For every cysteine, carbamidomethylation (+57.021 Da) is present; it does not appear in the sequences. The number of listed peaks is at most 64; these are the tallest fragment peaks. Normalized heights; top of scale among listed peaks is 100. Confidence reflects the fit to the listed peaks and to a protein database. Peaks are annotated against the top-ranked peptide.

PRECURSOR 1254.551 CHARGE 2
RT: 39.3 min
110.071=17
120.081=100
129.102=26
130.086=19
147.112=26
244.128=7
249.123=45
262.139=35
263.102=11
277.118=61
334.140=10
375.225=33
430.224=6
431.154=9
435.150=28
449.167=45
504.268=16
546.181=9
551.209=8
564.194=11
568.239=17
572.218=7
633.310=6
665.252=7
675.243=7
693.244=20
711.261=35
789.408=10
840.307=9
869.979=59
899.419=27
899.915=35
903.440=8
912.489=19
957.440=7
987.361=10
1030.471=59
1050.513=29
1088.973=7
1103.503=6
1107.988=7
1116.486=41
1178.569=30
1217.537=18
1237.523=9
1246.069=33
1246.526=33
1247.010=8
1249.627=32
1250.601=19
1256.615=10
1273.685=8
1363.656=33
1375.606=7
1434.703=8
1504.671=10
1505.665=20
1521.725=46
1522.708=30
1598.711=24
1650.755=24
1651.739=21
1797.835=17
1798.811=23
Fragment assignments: y1 147.112, y2 262.139, y3 375.225, y4 504.268, y5 633.310, y6 789.408, y7 903.440, y8 1050.513, y9 1178.569, y10 1249.627, y11 1363.656, y12 1434.703, y13 1521.725, y14 1650.755, y15 1797.835, y15^2+ 899.419, y17^2+ 1030.471, y19^2+ 1116.486, b2 277.118, b3 334.140, b4 449.167, b6 711.261, b8 987.361, y1-18 129.102, y1-17 130.086, y2-18 244.128, y19-17^2+ 1107.988, b4-18 431.154, b6-18 693.244, b7-18 840.307, a2 249.123, int(DF) 263.102, int(GDFD) 435.150, immonium F 120.081, y15^2+ iso1 899.915
First choice: FEGDFDFESANAQFNREELDK
Chance of being right: 0.99
Elemental formula: C110H154N28O40 | Cleavages seen: 18 of 20 | Protein match: Protein LSM14 homolog B (LSM14B, Q9BX40) | Species: Homo sapiens

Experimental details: Derived from Homo sapiens. Experimental condition: run type: fraction series; strain: MHCC97H; material: cells; health: hepatocellular carcinoma; method: Q Exactive, data-dependent LC-MS/MS. Acquired with HCD fragmentation.